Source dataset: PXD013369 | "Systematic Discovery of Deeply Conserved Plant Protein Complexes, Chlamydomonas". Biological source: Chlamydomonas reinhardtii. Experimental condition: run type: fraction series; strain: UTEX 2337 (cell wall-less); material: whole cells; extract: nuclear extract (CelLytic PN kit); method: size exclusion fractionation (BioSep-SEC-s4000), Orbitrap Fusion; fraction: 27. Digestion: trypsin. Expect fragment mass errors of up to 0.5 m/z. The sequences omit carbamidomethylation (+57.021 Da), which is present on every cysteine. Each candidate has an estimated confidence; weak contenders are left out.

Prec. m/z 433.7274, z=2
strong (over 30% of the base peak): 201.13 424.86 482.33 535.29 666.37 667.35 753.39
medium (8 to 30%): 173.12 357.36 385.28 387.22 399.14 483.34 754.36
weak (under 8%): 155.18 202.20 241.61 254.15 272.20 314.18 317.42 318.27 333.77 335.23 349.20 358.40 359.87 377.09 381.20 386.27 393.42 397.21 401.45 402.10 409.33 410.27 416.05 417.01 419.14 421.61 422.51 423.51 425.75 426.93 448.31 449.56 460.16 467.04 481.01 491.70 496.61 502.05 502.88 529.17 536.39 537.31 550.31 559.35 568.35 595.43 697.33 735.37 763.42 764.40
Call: LSMSLGMK (0.98)
Mods: none | Formula: C36H67N9O11S2 | Calculated monoisotopic mass: 865.4401 Da | Mass error: +0.1 ppm | Cleavages seen: 5 of 7 | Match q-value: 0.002 | Residues whose order the peaks leave open: G6-K8
Peak assignments:
mz,ion
173.12,a2
201.13,b2
314.18,b3-H2O
335.23,y3
419.14,b4
424.86,precursor-H2O++
448.31,y4
535.29,y5
536.39,y5 M+1
666.37,y6
667.35,y6 M+1
735.37,y7-H2O
753.39,y7
754.36,y7 M+1